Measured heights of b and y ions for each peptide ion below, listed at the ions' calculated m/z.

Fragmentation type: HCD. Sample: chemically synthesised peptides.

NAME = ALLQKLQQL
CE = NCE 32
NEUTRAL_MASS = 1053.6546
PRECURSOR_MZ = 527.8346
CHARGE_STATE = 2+
132.102: 60 "y1+"
185.128: 100 "b2+"
260.160: 21 "y2+"
298.213: 16 "b3+"
334.229: 2 "b6++"
388.219: 8 "y3+"
426.271: 9 "b4+"
435.774: 10 "y7++"
462.287: 2 "b8++"
501.303: 7 "y4+"
554.366: 5 "b5+"
629.398: 57 "y5+"
667.450: 17 "b6+"
757.457: 52 "y6+"
795.509: 18 "b7+"
870.541: 56 "y7+"
END

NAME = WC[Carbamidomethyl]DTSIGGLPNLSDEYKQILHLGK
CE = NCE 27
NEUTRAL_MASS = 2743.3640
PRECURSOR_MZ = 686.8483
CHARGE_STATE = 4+
147.113: 1 "y1+"
204.134: 1 "y2+"
317.218: 2 "y3+"
347.117: 2 "b2+"
454.277: 2 "y4+"
462.144: 1 "b3+"
550.335: 2 "y9++"
563.192: 1 "b4+"
567.361: 2 "y5+"
585.653: 62 "y15+++"
614.856: 1 "y10++"
623.347: 3 "y16+++"
650.224: 4 "b5+"
661.362: 1 "y18+++"
672.370: 1 "y11++"
715.886: 5 "y12++"
763.308: 1 "b6+"
772.428: 5 "y13++"
808.504: 1 "y7+"
829.449: 8 "y14++"
877.351: 15 "b8+"
877.975: 100 "y15++"
934.517: 1 "y16++"
963.028: 3 "y17++"
990.435: 3 "b9+"
991.539: 8 "y18++"
END

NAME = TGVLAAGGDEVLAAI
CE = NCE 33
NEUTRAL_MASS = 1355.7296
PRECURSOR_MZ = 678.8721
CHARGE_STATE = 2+
132.102: 41 "y1+"
159.076: 4 "b2+"
203.139: 55 "y2+"
258.145: 27 "b3+"
274.176: 10 "y3+"
371.229: 9 "b4+"
442.266: 15 "b5+"
513.303: 13 "b6+"
871.416: 50 "b10+"
970.484: 100 "b11+"
1083.568: 15 "b12+"
END

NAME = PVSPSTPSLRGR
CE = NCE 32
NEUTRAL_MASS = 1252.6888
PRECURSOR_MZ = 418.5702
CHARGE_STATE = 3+
175.119: 12 "y1+"
197.128: 21 "b2+"
232.140: 3 "y2+"
284.160: 8 "b3+"
343.209: 16 "y6++"
393.733: 6 "y7++"
437.249: 11 "y8++"
485.775: 71 "y9++"
511.785: 2 "b10++"
529.291: 100 "y10++"
578.825: 26 "y11++"
588.358: 2 "y5+"
685.410: 13 "y6+"
786.458: 3 "y7+"
873.490: 5 "y8+"
END

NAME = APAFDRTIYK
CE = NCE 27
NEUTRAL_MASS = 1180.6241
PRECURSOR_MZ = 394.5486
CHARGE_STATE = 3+
147.113: 15 "y1+"
169.097: 16 "b2+"
240.134: 1 "b3+"
310.176: 9 "y2+"
329.669: 1 "b6++"
340.708: 3 "y5++"
380.193: 2 "b7++"
398.222: 3 "y6++"
436.735: 1 "b8++"
471.756: 29 "y7++"
507.274: 100 "y8++"
518.267: 1 "b9++"
555.801: 59 "y9++"
680.409: 1 "y5+"
795.436: 2 "y6+"
872.462: 1 "b8+"
942.504: 3 "y7+"
1013.541: 2 "y8+"
END

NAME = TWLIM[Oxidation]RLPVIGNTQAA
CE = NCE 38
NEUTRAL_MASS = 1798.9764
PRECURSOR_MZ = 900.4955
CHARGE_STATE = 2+
161.092: 4 "y2+"
288.134: 100 "b2+"
289.151: 8 "y3+"
390.198: 4 "y4+"
401.218: 31 "b3+"
514.292: 10 "b8++"
514.302: 10 "b4+"
561.263: 2 "y6+"
563.826: 5 "b9++"
674.347: 4 "y7+"
773.415: 2 "y8+"
817.439: 26 "b6+"
870.468: 4 "y9+"
930.523: 23 "b7+"
1027.576: 2 "b8+"
1126.644: 23 "b9+"
1139.653: 7 "y11+"
1239.728: 18 "b10+"
1286.688: 3 "y12+"
1296.750: 6 "b11+"
1410.793: 4 "b12+"
END

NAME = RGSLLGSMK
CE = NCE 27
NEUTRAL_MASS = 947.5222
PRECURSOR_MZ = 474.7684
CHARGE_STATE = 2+
147.113: 80 "y1+"
264.169: 3 "b5++"
278.153: 34 "y2+"
292.679: 3 "b6++"
336.195: 8 "b7++"
365.185: 12 "y3+"
414.246: 11 "b4+"
422.207: 19 "y4+"
527.330: 27 "b5+"
535.291: 6 "y5+"
584.352: 33 "b6+"
648.375: 2 "y6+"
671.383: 100 "b7+"
735.407: 1 "y7+"
792.428: 8 "y8+"
802.424: 90 "b8+"
END

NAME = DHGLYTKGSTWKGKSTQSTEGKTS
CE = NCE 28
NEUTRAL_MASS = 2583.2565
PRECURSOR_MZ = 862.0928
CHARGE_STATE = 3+
207.098: 10 "y2+"
253.093: 100 "b2+"
310.115: 30 "b3+"
392.214: 22 "y4+"
423.199: 21 "b4+"
586.262: 15 "b5+"
605.799: 16 "y12++"
687.844: 20 "b12++"
709.336: 12 "y7+"
780.402: 22 "b14++"
815.405: 31 "b7+"
885.437: 12 "y17++"
938.471: 15 "b17++"
1000.008: 25 "y19++"
1081.540: 43 "y20++"
1097.032: 24 "b20++"
1125.543: 21 "b21++"
1166.593: 99 "y22++"
1189.590: 14 "b22++"
1210.591: 18 "y12+"
END

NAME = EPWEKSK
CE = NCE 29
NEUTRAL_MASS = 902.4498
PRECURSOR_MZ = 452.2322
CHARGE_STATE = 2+
147.113: 51 "y1+"
227.103: 3 "b2+"
234.145: 89 "y2+"
339.184: 20 "y5++"
362.240: 74 "y3+"
387.711: 43 "y6++"
413.182: 5 "b3+"
491.282: 83 "y4+"
677.362: 100 "y5+"
END

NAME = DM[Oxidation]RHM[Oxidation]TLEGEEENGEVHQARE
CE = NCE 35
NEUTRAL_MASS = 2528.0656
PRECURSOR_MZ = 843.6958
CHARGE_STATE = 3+
148.060: 7 "y1+"
304.162: 14 "y2+"
320.662: 47 "y5++"
352.136: 8 "b5++"
370.196: 21 "y6++"
375.199: 37 "y3+"
402.660: 28 "b6++"
419.171: 6 "b3+"
459.202: 12 "b7++"
463.228: 17 "y8++"
503.257: 75 "y4+"
520.249: 23 "y9++"
523.723: 15 "b8++"
552.234: 14 "b9++"
556.230: 10 "b4+"
616.755: 20 "b10++"
640.316: 100 "y5+"
681.277: 12 "b11++"
703.265: 5 "b5+"
713.813: 10 "y12++"
739.385: 56 "y6+"
745.798: 7 "b12++"
868.427: 17 "y7+"
925.449: 52 "y8+"
1039.492: 44 "y9+"
1168.534: 23 "y10+"
1297.577: 11 "y11+"
END

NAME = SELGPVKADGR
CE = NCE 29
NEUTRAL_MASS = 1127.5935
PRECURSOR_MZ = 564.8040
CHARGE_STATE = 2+
175.119: 9 "y1+"
217.082: 61 "b2+"
232.140: 94 "y2+"
330.166: 9 "b3+"
347.167: 4 "y3+"
371.714: 39 "y7++"
387.187: 8 "b4+"
400.225: 82 "y8++"
418.204: 17 "y4+"
456.767: 100 "y9++"
521.288: 10 "y10++"
546.299: 27 "y5+"
645.368: 3 "y6+"
742.421: 47 "y7+"
782.441: 3 "b8+"
799.442: 71 "y8+"
897.468: 43 "b9+"
912.526: 24 "y9+"
END